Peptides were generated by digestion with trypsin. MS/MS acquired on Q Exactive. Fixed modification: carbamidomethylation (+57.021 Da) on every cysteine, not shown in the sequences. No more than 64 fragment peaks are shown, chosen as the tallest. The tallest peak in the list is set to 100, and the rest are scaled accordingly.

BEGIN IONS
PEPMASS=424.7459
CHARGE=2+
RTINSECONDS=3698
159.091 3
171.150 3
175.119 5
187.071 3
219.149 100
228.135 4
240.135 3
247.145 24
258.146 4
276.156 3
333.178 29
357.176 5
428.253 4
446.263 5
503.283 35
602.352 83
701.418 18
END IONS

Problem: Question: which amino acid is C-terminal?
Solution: Lysine, K.

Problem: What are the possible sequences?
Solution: FVVGLGEK
Estimated confidence: near certain, 99%

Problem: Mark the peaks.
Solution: {"187.071": "internal-GE", "219.149": "a2", "228.135": "internal-GLG", "247.145": "b2", "258.146": "y2-H2O", "276.156": "y2", "333.178": "y3", "357.176": "internal-GLGE", "428.253": "y4-H2O", "446.263": "y4", "503.283": "y5", "602.352": "y6", "701.418": "y7"}

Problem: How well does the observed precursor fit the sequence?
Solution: Calculation gives m/z 424.7475, hence an error of -3.7 ppm.